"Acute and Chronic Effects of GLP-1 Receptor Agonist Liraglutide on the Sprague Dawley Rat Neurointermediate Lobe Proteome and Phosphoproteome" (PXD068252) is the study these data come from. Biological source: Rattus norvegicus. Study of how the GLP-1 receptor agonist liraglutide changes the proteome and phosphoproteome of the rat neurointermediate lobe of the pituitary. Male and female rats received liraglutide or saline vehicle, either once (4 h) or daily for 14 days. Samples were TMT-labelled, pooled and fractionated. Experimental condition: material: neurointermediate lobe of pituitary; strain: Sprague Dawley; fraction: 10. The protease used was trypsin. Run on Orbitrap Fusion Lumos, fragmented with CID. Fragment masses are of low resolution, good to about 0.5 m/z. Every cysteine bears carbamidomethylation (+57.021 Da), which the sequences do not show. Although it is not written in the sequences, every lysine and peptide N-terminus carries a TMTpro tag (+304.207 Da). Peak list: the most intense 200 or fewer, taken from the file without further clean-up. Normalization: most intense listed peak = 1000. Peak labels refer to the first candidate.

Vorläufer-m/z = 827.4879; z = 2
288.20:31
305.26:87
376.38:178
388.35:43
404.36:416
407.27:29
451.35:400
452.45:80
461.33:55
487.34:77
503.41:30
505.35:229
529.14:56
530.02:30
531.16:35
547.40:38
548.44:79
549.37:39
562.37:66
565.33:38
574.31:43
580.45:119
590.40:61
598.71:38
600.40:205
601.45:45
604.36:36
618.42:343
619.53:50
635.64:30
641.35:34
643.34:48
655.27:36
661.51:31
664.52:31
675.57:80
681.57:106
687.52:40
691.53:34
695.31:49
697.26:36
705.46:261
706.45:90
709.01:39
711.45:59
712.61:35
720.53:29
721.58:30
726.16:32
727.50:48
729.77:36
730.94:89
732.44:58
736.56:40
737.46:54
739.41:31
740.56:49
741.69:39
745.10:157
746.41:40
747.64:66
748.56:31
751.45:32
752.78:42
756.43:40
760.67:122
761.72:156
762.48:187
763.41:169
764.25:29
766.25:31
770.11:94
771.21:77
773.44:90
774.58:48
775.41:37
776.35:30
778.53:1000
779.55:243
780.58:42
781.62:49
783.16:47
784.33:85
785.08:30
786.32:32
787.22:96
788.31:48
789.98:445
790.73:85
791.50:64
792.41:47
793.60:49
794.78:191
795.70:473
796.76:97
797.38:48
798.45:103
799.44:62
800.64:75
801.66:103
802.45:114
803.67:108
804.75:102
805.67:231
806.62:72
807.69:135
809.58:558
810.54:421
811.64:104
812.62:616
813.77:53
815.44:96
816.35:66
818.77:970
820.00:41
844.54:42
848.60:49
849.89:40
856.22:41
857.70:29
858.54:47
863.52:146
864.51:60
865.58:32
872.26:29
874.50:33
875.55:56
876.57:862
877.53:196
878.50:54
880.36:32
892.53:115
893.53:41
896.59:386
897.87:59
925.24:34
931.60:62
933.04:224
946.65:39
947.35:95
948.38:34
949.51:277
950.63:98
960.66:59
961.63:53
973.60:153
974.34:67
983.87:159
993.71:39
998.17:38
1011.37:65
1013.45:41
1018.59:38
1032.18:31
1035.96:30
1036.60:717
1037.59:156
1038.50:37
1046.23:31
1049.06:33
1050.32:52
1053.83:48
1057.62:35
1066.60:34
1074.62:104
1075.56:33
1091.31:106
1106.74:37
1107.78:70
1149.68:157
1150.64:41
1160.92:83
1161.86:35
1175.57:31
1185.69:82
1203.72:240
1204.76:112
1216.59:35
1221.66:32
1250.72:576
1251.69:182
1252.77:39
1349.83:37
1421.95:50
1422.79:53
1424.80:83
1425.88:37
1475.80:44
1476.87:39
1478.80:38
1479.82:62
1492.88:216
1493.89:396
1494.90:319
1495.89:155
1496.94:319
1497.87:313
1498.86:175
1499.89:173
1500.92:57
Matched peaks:
- 376.38: a1+
- 404.36: b1+
- 451.35: y1+
- 452.45: y1+ iso1
- 487.34: b2-H2O+
- 505.35: b2+
- 562.37: y2-H2O+
- 580.45: y2+
- 590.40: a3+
- 600.40: b3-H2O+
- 601.45: b3-H2O+ iso1
- 618.42: b3+
- 619.53: b3+ iso1
- 681.57: y3+
- 687.52: b4-H2O+
- 705.46: b4+
- 706.45: b4+ iso1
- 762.48: b5+
- 778.53: y4+
- 779.55: y4+ iso1
- 818.77: parent-H2O++
- 858.54: b6-H2O+
- 874.50: y5-H2O+
- 875.55: y5-NH3+
- 876.57: b6+
- 877.53: b6+ iso1
- 892.53: y5+
- 893.53: y5+ iso1
- 949.51: y6+
- 950.63: y6+ iso1
- 973.60: b7+
- 1018.59: y7-H2O+
- 1036.60: y7+
- 1037.59: y7+ iso1
- 1057.62: b8-NH3+
- 1074.62: b8+
- 1075.56: b8+ iso1
- 1149.68: y8+
- 1150.64: y8+ iso1
- 1185.69: b9-H2O+
- 1203.72: b9+
- 1204.76: b9+ iso1
- 1250.72: y9+
- 1251.69: y9+ iso1
First choice: VTISGNPTEK
Probability correct: 99%
Close rivals: none
Modified residues: only the fixed ones
Theoretical neutral mass: 1652.9594 Da
Mass error: +1.1 ppm
Explained intensity: 42%
Peptide ends: one end was not made by the enzyme
Order taken from the database: none